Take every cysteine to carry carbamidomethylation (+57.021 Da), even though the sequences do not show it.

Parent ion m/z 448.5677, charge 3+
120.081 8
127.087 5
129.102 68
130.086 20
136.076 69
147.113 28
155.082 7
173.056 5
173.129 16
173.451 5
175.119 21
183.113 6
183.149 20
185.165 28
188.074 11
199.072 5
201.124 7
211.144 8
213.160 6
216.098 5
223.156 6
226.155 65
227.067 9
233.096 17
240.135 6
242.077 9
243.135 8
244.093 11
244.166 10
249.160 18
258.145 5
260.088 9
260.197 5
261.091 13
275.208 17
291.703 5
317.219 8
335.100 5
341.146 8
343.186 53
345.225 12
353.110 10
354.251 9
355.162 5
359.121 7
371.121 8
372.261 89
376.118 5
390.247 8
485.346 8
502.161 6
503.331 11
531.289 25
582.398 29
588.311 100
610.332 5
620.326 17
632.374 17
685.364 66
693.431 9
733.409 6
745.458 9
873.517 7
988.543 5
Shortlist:
- MEDGSLEPLPKK, almost certain, 99%
Mods: none; Monoisotopic mass: 1342.6803 Da; Explained intensity: 32%; Cleavages seen: 7 of 11; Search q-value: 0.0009; From protein: Alanine--tRNA ligase (alaS, Q8RFJ8); Taxon: Fusobacterium nucleatum; Observed mass: 1342.681 Da; Stretches of unproven order: M1-E2, G4-E7
Ions assigned: y_1-18 129.102, y_1-17 130.086, y_1 147.113, a_2 233.096, internal GSL-18 240.135, internal DGS-18 242.077, internal GSL 258.145, internal DGS 260.088, b_2 261.091, y_2 275.208, y_5^2 291.703, y_3-18 354.251, y_3 372.261, b_3 376.118, y_4 485.346, b_5-18 502.161, y_5 582.398, y_6-18 693.431
Probable co-eluting peptide: INEDGAIEISKR/3 at m/z 448.91, with y_1 175.119, y_3 390.247, y_4 503.331, y_5 632.374, y_6 745.458, y_8 873.517, y_9 988.543

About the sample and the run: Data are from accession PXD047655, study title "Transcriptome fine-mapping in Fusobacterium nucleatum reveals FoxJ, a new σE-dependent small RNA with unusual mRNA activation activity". Sample from Fusobacterium nucleatum subsp. nucleatum ATCC 23726. Conditions of this sample: strain: ATCC 23726; material: cells; genome: NZ_CP028109.1. Peptides were produced with trypsin as the protease. Instrument: Orbitrap Fusion, HCD.